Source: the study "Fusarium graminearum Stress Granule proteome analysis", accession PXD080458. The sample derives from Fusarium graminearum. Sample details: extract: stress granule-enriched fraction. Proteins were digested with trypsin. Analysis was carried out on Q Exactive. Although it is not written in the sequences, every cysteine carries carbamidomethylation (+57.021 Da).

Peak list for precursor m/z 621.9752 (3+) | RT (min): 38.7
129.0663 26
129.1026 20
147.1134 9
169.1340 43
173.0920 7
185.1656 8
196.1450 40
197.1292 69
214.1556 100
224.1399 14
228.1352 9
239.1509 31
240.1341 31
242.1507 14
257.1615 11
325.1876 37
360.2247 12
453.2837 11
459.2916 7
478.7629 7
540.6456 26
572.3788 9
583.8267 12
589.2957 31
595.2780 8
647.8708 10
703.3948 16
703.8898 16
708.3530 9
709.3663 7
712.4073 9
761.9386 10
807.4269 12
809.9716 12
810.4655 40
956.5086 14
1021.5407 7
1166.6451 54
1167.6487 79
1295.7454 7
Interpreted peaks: 589.2957 -> y5 | 185.1656 -> a2
Candidate: VIDAFASEQSNLPSTER (low)
Likely co-fragmented peptide: QIPVQKPGPDEVLVNVK, charge 3, m/z 620.69; its peaks: 147.1134 -> y1 | 242.1507 -> b2 | 360.2247 -> y3 | 459.2916 -> y4 | 572.3788 -> y5 | 1166.6451 -> y11